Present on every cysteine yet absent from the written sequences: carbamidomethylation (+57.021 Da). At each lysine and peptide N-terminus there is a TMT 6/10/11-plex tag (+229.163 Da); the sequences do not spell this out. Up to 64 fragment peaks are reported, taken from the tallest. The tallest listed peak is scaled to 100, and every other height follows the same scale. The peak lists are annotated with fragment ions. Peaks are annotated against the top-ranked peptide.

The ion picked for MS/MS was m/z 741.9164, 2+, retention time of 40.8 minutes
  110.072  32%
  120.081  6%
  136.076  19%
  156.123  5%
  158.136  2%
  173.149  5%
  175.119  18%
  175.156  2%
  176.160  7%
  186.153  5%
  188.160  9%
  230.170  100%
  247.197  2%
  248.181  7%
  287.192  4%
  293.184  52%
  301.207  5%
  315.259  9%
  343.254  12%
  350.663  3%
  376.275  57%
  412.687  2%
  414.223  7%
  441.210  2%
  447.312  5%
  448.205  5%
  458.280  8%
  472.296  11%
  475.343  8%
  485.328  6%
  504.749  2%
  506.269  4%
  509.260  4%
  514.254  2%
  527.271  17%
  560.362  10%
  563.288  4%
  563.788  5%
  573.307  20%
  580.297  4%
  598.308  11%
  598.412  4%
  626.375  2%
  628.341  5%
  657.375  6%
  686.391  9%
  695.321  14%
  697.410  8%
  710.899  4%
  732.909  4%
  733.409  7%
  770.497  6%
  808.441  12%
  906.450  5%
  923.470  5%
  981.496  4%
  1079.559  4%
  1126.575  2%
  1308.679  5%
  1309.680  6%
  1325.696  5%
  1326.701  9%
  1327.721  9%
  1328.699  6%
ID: unknown

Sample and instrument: Sample from Mus musculus. Recorded for this sample: strain: C57BL/6 background; material: tibialis anterior muscle; health: mixed: healthy and Duchenne muscular dystrophy models; multiplexed genotypes: wild type, mdx, mdx52 (3 mice each); fraction: IEF fraction 51. Protease: trypsin. For these measurements the instrument was Q Exactive and fragmentation was done by HCD.